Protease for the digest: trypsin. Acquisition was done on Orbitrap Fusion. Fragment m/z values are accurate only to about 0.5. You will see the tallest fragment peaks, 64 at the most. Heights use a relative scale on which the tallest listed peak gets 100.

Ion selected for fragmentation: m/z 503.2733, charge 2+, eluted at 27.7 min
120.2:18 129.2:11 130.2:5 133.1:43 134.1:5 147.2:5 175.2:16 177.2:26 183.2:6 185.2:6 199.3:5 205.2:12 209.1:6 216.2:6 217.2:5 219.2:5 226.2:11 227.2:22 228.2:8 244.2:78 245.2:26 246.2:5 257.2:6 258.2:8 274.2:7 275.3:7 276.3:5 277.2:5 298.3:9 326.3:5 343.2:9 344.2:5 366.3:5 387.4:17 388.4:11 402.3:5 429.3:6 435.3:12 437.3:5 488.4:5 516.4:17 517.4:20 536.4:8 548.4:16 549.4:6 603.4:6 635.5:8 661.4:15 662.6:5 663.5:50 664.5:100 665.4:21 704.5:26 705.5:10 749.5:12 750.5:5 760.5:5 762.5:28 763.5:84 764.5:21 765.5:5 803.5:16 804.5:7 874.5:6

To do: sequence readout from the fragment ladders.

The precursor has m/z 503.2733 and charge 2+, which gives a neutral mass of 1004.532 Da.

Here is the y series, read from the C-terminus and starting from water plus a proton (19.018):
y1 175.2: +156.2 = R
y2 274.2: +99.0 = V
y3 387.4: +113.2 = L/I
y4 516.4: +129.0 = E
y5 663.5: +147.1 = F
y6 762.5: +99.0 = V
MH+ exceeds the last y ion by 243.0, corresponding to a gap that fits D + K/Q, or E + N, or G + W, or R + S (order open)

Series: b; read from: N-terminus; start: a proton (1.007):
b2 244.2: +243.2 = a gap that fits D + K/Q, or E + N, or G + W, or R + S (order open)
b3 343.2: +99.0 = V

The steps fix {243.2}VFELVR, where a mass stands for residues that they leave open. Each L may be isoleucine.

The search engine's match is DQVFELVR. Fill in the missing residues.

243.2 = DQ (calculated 243.086)
Calculated mass 1004.529 Da; observed 1004.532 Da.

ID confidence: 99%
Labelled peaks:
- 175.2: y1 +R
- 274.2: y2 +V
- 387.4: y3 +L
- 516.4: y4 +E
- 663.5: y5 +F
- 762.5: y6 +V
- 244.2: b2 +DQ
- 343.2: b3 +V
- 257.2: y2-NH3
- 226.2: b2-H2O
- 227.2: b2-NH3
- 326.3: b3-NH3
- 216.2: a2
- 704.5: a6
- 803.5: a7
- 120.2: immonium F